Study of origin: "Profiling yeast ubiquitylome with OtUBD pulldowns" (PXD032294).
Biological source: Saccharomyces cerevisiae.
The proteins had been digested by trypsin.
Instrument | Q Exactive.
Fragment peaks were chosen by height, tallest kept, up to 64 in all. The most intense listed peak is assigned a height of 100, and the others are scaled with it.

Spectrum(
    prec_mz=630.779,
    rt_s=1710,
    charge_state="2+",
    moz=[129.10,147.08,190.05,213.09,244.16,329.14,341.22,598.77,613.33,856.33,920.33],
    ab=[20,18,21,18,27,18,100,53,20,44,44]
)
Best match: [Acetyl]-M[Oxidation]NDDRETPPK - 90%
Mods: acetylation on the N-terminus and oxidation on M1
Molecular formula: C50H81N15O21S
Calculated monoisotopic mass: 1259.5452 Da
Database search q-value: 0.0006
Taxon: Saccharomyces cerevisiae
Precursor neutral mass: 1259.543 Da
Marked peaks:
* 244.16 = y2+
* 341.22 = y3+
* 190.05 = b1+
* 920.33 = b7+
* 129.10 = y1-H2O+